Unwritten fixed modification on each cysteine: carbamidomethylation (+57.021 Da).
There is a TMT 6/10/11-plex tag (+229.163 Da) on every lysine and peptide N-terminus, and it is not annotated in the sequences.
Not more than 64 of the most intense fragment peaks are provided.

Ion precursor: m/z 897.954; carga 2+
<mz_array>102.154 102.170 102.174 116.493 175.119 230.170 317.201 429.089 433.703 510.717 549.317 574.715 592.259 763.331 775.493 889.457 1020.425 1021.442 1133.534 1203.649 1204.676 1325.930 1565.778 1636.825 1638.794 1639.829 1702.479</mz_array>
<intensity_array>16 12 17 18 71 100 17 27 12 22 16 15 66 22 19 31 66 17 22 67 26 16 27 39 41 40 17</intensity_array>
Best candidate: SCDGNQELLNFLR
Conf.: very strong, 99%
Modified residues: only the fixed ones
Elemental formula: C73[13C]4H124N21[15N]O25S
Monoisotopic mass: 1793.8933 Da
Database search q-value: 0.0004
Protein's organism: Rattus norvegicus
Precursor neutral mass: 1793.893 Da
Interpreted peaks:
175.119,y1
549.317,y4
775.493,y6
1203.649,y10
317.201,b1
592.259,b3
763.331,b5
1020.425,b7
889.457,precursor-NH3++
230.170,whole tag

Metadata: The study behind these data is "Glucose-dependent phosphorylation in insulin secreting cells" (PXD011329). The specimen is from Rattus norvegicus. Sample conditions: strain: INS-1E; material: cell lysate; medium: Krebs-Ringer bicarbonate HEPES buffer; multiplexed conditions: high glucose 16.7 mM and low glucose 2.5 mM at 5, 30 and 60 min. For digestion, trypsin was used. The mass spectrometer used for acquisition was LTQ Orbitrap Elite.